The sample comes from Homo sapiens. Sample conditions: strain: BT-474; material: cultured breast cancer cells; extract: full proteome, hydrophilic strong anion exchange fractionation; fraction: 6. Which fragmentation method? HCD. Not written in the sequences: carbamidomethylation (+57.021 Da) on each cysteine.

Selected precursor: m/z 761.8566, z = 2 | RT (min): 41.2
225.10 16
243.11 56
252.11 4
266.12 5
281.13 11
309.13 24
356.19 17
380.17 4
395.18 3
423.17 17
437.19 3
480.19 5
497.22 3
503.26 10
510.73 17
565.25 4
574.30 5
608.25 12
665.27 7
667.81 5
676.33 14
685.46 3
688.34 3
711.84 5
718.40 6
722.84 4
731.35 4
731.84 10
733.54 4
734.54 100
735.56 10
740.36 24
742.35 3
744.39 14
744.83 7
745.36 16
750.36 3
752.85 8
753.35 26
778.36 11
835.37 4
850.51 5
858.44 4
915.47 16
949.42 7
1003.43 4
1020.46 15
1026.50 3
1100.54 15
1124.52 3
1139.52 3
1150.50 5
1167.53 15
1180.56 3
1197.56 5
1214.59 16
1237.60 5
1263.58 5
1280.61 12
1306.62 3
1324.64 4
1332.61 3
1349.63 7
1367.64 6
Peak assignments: 225.10 = y2-H2O, 243.11 = y2, 252.11 = internal HN, 281.13 = a3, 309.13 = b3, 356.19 = y3, 380.17 = internal AHNG, 395.18 = a4, 423.17 = b4, 437.19 = internal HNGQ, 480.19 = b5, 503.26 = y4, 510.73 = b11++, 574.30 = y5, 608.25 = b6, 665.27 = b7, 667.81 = y13-NH3++, 676.33 = y13++, 688.34 = y6, 711.84 = y14++, 745.36 = y7, 750.36 = a8, 752.85 = precursor-H2O++, 753.35 = precursor-NH3++, 778.36 = b8, 835.37 = b9, 858.44 = y8, 915.47 = y9, 949.42 = b10, 1003.43 = b11-NH3, 1020.46 = b11, 1026.50 = y10-NH3, 1100.54 = y11, 1139.52 = a12, 1150.50 = b12-NH3, 1167.53 = b12, 1197.56 = y12-NH3, 1214.59 = y12, 1263.58 = b13-NH3, 1280.61 = b13, 1349.63 = b14-H2O, 1367.64 = b14
Peptide call: (+43.01)-GAHNGQGLGNAFLSH (very strong)
Chemical formula: C64H95N23O21
Precursor mass error: -5.7 ppm
Intensity explained: 66%
Source protein: Obg-like ATPase 1 (OLA1, Q9NTK5)